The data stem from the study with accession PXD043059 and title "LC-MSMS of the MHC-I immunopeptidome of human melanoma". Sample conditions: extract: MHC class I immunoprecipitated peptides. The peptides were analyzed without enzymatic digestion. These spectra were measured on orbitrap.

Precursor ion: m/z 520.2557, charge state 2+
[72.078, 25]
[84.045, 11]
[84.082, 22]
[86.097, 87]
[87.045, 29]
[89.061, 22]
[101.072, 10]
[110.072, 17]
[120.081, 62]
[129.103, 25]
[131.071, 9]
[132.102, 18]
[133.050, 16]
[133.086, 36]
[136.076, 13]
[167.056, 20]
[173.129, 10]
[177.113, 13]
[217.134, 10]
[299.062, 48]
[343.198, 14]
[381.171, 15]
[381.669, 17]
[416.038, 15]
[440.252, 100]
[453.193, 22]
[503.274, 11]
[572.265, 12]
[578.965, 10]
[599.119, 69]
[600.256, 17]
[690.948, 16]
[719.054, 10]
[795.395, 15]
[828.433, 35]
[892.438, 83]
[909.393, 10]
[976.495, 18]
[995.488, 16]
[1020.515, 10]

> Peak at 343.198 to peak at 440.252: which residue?
The peaks are 97.054 apart, matching proline (P) with residue mass 97.053.

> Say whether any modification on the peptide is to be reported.
Yes, record oxidation on M3.

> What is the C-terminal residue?
L/I, leucine or isoleucine.

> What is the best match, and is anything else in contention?
FPM[+15.9949]AHPPNL (prob. 0.99)

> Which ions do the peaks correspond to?
immonium L/I 86.097; immonium H 110.072; immonium F 120.081; y1 132.102; a2 217.134; y3 343.198; y4 440.252; internal PM[+15.9949]AH 453.193; a5 572.265; b5 600.256; y8 892.438